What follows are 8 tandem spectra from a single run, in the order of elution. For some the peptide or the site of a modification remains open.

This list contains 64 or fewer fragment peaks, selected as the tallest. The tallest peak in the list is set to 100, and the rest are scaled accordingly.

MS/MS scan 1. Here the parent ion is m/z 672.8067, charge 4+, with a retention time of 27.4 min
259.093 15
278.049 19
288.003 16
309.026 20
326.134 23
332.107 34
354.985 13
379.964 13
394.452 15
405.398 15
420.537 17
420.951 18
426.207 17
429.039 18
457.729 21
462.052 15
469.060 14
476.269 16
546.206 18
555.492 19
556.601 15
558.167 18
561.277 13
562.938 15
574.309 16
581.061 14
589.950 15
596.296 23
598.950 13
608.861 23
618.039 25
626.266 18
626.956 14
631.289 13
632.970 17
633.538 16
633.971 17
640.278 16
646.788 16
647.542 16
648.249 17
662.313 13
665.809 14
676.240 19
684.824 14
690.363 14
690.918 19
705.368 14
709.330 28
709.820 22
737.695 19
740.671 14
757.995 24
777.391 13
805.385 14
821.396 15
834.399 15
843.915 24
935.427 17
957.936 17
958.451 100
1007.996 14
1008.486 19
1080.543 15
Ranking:
* DSEEDVVETPAVSHDEHTH(+57.02)QEIK (prob. 10%)
* DSEEDVVETPAVSHDEH(+57.02)THQEIK (prob. 10%)
* DSEEDVVETPAVSHDEHTHQE(+57.02)IK (prob. 5%)
* DSEEDVVETPAVSH(+57.02)DEHTHQEIK (prob. 5%)
* another sequence or form (prob. 70%)
Annotated peaks, taking the likeliest candidate:
332.107	b3
558.167	b5-H2O
626.266	b17+++
665.809	y10++
709.330	y11++
834.399	y14-NH3++
957.936	y16++

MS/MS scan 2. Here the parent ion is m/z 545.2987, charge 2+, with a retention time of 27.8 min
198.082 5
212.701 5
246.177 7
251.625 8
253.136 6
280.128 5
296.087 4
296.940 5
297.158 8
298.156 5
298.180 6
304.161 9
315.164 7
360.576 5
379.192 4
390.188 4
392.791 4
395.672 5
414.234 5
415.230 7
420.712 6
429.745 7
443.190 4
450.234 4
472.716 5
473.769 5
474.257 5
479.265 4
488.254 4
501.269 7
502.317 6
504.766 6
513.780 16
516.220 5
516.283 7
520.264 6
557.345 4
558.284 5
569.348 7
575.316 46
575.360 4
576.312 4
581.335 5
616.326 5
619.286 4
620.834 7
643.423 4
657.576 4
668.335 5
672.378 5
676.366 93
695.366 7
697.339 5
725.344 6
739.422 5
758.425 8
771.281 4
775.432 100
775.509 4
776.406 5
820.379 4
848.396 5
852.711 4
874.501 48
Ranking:
* (+57.02)-GTVVTGTLER (prob. 70%)
* another sequence or form (prob. 30%)
Annotated peaks:
297.158	b3-H2O
304.161	y2
315.164	b3
414.234	b4
479.265	y9-H2O++
501.269	y4-NH3
558.284	y5-NH3
575.316	y5
676.366	y6
775.432	y7
874.501	y8

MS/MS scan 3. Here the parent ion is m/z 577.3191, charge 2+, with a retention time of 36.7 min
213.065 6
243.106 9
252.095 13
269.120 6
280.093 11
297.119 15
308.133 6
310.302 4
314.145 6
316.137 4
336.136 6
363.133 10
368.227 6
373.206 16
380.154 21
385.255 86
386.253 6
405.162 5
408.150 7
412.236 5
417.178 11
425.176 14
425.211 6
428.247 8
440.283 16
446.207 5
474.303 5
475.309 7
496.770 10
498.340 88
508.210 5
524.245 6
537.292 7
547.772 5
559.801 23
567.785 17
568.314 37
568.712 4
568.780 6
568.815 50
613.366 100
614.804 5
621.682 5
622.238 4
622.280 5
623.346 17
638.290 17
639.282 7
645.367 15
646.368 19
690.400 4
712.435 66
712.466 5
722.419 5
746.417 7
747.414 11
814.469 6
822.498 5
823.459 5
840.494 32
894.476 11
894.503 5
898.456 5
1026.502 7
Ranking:
* (+57.02)-QQQVDIPLR (prob. 45%)
* another sequence or form (prob. 55%)
Annotated peaks:
297.119	b2-NH3
314.145	b2
368.227	y3-NH3
385.255	y3
412.236	y7-NH3++
425.176	b3-NH3
498.340	y4
524.245	b4-NH3
568.314	precursor-H2O++
568.815	precursor-H2O++ iso1
613.366	y5
638.290	b5-H2O
712.435	y6
823.459	y7-NH3
840.494	y7

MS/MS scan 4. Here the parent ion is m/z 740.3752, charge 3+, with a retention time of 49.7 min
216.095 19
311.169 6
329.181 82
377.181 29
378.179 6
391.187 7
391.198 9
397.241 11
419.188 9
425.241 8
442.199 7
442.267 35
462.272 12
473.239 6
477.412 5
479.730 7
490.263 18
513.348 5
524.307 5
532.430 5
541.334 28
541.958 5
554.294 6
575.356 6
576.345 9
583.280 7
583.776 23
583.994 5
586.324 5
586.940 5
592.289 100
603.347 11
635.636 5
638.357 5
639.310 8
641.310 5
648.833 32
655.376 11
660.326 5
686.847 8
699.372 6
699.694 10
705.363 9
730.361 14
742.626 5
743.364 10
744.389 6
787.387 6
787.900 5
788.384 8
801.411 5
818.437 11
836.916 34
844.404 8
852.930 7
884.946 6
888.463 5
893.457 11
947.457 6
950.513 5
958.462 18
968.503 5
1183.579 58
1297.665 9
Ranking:
* TNLIVNYLPQNM(+57.02)TQDELR (prob. 40%)
* another sequence or form (prob. 60%)
Annotated peaks:
216.095	b2
311.169	b3-H2O
329.181	b3
377.181	int VNY
391.198	int NYL
425.241	b4-NH3
442.267	b4
490.263	int IVNY
524.307	b5-NH3
541.334	b5
638.357	b6-NH3
655.376	b6
660.326	y5
743.364	y6-H2O
801.411	b7-NH3
818.437	b7

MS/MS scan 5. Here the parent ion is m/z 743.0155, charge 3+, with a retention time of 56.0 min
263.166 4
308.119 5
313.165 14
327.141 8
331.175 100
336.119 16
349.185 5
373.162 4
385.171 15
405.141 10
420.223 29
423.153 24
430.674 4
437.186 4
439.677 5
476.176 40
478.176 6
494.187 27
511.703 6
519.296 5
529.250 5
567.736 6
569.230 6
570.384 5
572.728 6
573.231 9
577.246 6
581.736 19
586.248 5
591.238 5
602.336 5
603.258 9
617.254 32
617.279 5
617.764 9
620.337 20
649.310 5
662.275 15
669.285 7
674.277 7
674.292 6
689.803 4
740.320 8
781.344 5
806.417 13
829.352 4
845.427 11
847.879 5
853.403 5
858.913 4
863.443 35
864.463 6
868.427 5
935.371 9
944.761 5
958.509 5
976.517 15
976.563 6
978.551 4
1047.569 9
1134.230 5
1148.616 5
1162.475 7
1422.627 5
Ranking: unidentified

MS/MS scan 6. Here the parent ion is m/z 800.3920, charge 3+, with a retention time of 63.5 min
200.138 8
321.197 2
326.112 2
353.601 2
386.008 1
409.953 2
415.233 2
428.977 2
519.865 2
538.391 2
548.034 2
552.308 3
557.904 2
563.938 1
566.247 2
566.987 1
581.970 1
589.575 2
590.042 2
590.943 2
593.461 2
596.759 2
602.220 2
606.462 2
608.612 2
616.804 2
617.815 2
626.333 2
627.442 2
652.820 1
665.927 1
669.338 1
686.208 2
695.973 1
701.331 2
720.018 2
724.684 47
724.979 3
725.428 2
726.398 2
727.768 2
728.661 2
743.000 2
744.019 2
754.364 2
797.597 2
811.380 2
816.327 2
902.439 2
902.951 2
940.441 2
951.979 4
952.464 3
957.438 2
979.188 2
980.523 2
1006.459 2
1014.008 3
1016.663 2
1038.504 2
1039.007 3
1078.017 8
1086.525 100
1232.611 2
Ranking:
* (+57.02)-GLPGDVTNQEVHDLLSDYELK (prob. 40%)
* another sequence or form (prob. 60%)
Annotated peaks:
200.138	a2
552.308	y4
616.804	y10++
652.820	b12++
701.331	b13-H2O++
724.684	y19+++
754.364	y6
811.380	b8
902.439	y15++
951.979	y16++
980.523	y8
1078.017	y19-NH3++
1086.525	y19++
1232.611	y10

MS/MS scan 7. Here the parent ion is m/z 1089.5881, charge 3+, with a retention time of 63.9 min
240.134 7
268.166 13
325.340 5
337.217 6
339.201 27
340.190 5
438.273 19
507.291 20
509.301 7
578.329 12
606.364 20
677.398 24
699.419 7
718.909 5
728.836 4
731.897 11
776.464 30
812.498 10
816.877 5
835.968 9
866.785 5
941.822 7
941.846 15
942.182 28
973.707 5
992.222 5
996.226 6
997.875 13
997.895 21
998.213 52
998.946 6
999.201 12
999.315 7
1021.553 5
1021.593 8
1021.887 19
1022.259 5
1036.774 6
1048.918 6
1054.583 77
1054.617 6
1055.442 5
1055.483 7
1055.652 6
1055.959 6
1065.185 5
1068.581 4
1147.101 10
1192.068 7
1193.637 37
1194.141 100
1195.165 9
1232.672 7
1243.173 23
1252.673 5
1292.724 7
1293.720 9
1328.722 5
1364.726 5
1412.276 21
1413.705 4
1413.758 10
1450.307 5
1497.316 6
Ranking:
* VAPAPAAVVPPTGPGMAPVPTGVFTD(+57.02)IPISNIR (prob. 35%)
* another sequence or form (prob. 65%)
Annotated peaks:
268.166	b3
339.201	b4
507.291	b6
578.329	b7
677.398	b8
699.419	y6
776.464	b9
812.498	y7
1021.553	y19++
1068.581	y9-NH3
1232.672	y10
1413.758	b16

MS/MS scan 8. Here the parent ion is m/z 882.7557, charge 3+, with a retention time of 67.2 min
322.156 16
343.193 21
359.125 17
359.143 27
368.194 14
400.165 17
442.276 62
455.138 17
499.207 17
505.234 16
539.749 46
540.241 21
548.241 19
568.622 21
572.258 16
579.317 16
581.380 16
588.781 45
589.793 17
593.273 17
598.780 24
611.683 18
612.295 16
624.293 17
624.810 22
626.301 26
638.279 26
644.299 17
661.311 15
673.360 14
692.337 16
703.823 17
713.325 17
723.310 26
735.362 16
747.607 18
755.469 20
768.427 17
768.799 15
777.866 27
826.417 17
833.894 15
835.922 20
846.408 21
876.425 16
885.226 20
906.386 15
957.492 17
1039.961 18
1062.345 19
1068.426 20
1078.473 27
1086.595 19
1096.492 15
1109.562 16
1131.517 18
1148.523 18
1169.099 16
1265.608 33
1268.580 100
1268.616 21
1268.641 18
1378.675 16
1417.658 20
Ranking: not identified

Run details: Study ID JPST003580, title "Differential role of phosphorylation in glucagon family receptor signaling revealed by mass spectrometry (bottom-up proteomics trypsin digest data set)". This sample is of Homo sapiens origin. FreeStyle 293-F lysates; anti-FLAG (or streptavidin) enrichment on AssayMap Bravo; reduction, alkylation, trypsin/Lys-C digest; nanoElute C18 80 min gradient on timsTOF Pro, DDA-PASEF and DIA-PASEF; Mascot search and Skyline quantification. Experimental condition: strain: FreeStyle 293-F; material: cells; treatment: GIP (1-42); dose: 1 µM; time: 10 min. Peptides were produced with trypsin as the protease.